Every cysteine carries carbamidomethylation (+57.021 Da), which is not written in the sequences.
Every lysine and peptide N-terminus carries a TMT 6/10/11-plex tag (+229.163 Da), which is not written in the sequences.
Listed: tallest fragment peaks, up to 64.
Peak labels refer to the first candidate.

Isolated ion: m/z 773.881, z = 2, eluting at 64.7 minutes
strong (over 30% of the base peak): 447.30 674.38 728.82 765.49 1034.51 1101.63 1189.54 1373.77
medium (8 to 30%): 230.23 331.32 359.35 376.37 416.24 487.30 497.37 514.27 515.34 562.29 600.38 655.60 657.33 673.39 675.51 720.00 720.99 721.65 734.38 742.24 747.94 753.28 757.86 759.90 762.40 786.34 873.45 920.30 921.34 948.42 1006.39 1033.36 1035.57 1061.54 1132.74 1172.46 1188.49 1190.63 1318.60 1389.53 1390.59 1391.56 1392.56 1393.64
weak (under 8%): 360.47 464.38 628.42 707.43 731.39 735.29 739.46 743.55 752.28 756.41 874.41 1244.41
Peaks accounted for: {"y4": 514.27, "y8": 1034.51, "y10 +GP": 1188.49, "b1 +E": 359.35, "b2 +G": 416.24, "b4 +PC": 673.39, "b6 +SC": 920.30, "b7 +L": 1033.36, "y4-NH3": 497.37, "b5-H2O": 742.24, "a1": 331.32, "b1 iso1": 360.47, "y8 iso1": 1035.57}
Top candidate: EGPCSCLPLER
Match probability: 0.99
PTMs: only the fixed ones
Monoisotopic mass: 1545.7482 Da
Intensity explained: 18%
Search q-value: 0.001
Protein: Serine/threonine-protein kinase LMTK3 (Lmtk3, Q5XJV6)
Residues the ladder does not order: S5-C6, P8-R11

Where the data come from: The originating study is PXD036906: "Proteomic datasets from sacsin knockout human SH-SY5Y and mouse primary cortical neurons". In terms of species, the sample is from Mus musculus. Enzyme: trypsin. The technique used to fragment the peptides was CID. Fragment tolerance: 0.5 m/z.